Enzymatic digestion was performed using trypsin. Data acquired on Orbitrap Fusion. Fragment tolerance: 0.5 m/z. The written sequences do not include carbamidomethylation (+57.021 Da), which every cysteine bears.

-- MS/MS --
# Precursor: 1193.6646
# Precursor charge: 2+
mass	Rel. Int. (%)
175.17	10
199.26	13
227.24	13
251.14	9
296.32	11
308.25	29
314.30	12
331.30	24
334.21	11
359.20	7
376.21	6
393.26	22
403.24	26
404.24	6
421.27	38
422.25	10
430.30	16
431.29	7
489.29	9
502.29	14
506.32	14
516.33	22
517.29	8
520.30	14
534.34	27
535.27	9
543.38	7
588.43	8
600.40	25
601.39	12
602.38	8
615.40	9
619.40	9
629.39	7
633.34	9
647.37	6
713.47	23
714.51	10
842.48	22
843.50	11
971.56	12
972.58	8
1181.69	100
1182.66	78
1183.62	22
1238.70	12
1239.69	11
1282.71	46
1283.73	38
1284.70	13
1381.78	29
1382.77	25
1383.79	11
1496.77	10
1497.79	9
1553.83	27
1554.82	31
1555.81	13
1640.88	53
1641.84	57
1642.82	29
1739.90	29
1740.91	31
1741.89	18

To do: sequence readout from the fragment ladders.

The precursor ion (m/z 1193.6646, charge 2+) has a neutral mass of 2385.315 Da.

y series, C-terminal end first, starting from the mass of water plus a proton (19.018):
y1 175.17: +156.15 = R
y? 331.30: +156.13 = a gap that could be R, or G + V
y? 430.30: +99.00 = V
y? 543.38: +113.08 = L/I
y? 600.40: +57.02 = G
y? 713.47: +113.07 = L/I
y? 842.48: +129.01 = E
y? 971.56: +129.08 = E
y? 1181.69: +210.13 = a gap that could be L/I + P
y? 1282.71: +101.02 = T
y? 1381.78: +99.07 = V
y? 1496.77: +114.99 = D
y? 1553.83: +57.06 = G
y? 1640.88: +87.05 = S
y? 1739.90: +99.02 = V
Step from the last y ion to MH+: 646.42 = an open gap

b ladder from the N-terminus, baseline proton = 1.007:
b2 227.24: +226.23 = a gap that could be E + P, or L/I + L/I
b3 314.30: +87.06 = S
b5 534.34: +220.04 = a gap that could be G + Y
b6 647.37: +113.03 = L/I

So far the sequence reads {226.23}S{220.04}LVSGDVT{210.13}EELGLV{156.13}R, with masses in place of the unread parts. Read L as L or I.

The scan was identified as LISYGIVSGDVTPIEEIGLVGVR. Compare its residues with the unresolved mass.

226.23 Da is LI, whose residues add up to 226.168.
220.04 Da is YG, whose residues add up to 220.085.
210.13 Da is PI, whose residues add up to 210.137.
156.13 Da is GV, whose residues add up to 156.090.
Peptide mass: 2385.316 Da (calculated).

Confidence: 99%
Annotation: y1 = 175.17, y3 = 331.30, y4 = 430.30, y5 = 543.38, y6 = 600.40, y7 = 713.47, y8 = 842.48, y9 = 971.56, y11 = 1181.69, y12 = 1282.71, y13 = 1381.78, y14 = 1496.77, y15 = 1553.83, y16 = 1640.88, y17 = 1739.90, b2 = 227.24, b3 = 314.30, b5 = 534.34, b6 = 647.37, b3-H2O = 296.32, b5-H2O = 516.33, b6-H2O = 629.39, a2 = 199.26, a5 = 506.32, a6 = 619.40, b5-H2O iso1 = 517.29, b5 iso1 = 535.27, y6 iso1 = 601.39, y7 iso1 = 714.51, y8 iso1 = 843.50, y9 iso1 = 972.58, y11 iso1 = 1182.66, y12 iso1 = 1283.73, y13 iso1 = 1382.77, y14 iso1 = 1497.79, y15 iso1 = 1554.82, y16 iso1 = 1641.84, y17 iso1 = 1740.91